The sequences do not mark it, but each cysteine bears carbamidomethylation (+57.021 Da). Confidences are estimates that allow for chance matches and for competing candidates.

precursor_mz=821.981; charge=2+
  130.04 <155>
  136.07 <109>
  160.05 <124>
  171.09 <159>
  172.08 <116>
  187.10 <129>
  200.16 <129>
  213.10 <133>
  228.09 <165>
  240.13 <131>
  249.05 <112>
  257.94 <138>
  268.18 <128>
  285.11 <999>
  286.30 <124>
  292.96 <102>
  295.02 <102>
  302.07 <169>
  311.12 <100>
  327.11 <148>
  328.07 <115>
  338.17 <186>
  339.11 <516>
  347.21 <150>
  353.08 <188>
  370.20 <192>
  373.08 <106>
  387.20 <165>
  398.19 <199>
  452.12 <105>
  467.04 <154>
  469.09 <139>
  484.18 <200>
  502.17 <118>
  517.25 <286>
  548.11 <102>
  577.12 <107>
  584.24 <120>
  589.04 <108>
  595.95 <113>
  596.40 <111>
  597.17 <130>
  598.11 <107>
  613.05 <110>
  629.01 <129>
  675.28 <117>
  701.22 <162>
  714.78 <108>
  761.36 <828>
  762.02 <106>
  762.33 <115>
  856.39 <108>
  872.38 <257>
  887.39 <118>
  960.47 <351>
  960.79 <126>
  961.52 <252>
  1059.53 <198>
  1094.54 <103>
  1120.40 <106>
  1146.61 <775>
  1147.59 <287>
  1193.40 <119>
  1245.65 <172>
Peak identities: y3 +SLK 347.21; y5 +GL 517.25; y7 +PF 761.36; y9 +AQ 960.47; y10 +V 1059.53; y11 +S 1146.61; y12 +V 1245.65; b2 +IG 171.09; b3 +N 285.11; b4 +L 398.19; b6 +VS 584.24; y1-NH3 130.04; y8-NH3 872.38; a4 370.20; y11 M+1 1147.59
Possible peptides:
#1 IGNLVSVAQPFGLSLK (almost certain)
Elemental formula: C76H127N19O21
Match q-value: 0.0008
Measured neutral mass: 1641.947 Da

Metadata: Enzymatic digestion was performed using trypsin. Fragmentation was done with HCD. MS2 resolution: low (0.5 m/z tolerance).